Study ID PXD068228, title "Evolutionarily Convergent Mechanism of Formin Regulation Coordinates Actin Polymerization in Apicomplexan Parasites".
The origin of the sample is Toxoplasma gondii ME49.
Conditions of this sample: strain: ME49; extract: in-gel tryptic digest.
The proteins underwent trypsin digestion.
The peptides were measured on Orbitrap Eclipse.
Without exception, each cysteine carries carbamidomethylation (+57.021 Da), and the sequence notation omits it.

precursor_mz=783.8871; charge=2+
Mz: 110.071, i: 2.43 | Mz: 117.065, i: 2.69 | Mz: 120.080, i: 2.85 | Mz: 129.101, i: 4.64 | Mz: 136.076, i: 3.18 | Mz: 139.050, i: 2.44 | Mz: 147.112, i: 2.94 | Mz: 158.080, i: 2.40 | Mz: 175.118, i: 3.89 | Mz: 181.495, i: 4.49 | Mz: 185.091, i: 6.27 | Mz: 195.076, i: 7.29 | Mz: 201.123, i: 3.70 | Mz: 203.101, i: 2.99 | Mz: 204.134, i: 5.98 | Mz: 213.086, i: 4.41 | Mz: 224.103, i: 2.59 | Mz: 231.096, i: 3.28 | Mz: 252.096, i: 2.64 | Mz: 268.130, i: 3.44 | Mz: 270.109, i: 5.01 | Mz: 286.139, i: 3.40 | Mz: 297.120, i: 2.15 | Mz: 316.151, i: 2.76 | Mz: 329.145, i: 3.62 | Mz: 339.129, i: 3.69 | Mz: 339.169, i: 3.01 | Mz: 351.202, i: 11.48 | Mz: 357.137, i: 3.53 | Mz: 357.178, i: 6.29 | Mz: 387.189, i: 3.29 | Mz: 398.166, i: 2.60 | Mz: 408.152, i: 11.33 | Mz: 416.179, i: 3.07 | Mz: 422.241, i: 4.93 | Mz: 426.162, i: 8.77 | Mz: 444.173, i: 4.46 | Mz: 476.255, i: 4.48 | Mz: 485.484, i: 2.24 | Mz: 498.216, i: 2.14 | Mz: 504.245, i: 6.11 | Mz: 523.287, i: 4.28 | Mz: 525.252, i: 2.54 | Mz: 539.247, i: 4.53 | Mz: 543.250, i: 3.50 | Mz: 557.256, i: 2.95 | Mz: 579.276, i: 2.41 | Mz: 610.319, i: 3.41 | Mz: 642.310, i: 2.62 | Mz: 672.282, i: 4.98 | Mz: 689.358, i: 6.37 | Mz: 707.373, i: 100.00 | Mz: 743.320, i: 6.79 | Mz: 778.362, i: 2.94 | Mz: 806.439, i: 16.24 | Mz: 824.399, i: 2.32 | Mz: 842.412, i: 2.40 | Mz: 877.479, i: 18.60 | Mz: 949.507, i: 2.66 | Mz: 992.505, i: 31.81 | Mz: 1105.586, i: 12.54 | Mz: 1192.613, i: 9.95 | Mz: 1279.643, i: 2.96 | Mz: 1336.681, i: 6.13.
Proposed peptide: ETGSSLDAVPSTAFGK
Certainty: near certain, 99%
Source protein: Uncharacterized protein (TGME49_219710, S8FZD4)
Protein positions: 1209-1224
Protein's organism: Toxoplasma gondii
Order taken from the database: E1-T2
Matched peaks: 120.080 = Imm-F, 129.101 = y1-H2O, 147.112 = y1, 185.091 = int(PS), 201.123 = int(SL), 203.101 = a2, 204.134 = y2, 213.086 = b2-H2O, 231.096 = b2, 270.109 = b3-H2O, 286.139 = int(DAV), 316.151 = int(SLD), 351.202 = y3, 357.137 = b4-H2O, 357.178 = int(PSTA), 387.189 = int(SLDA), 422.241 = y4, 444.173 = b5-H2O, 504.245 = int(PSTAF), 523.287 = y5, 557.256 = b6-H2O, 610.319 = y6, 672.282 = b7-H2O, 689.358 = y7-H2O, 707.373 = y7, 743.320 = b8-H2O, 806.439 = y8, 877.479 = y9, 992.505 = y10, 1105.586 = y11, 1192.613 = y12, 1279.643 = y13, 1336.681 = y14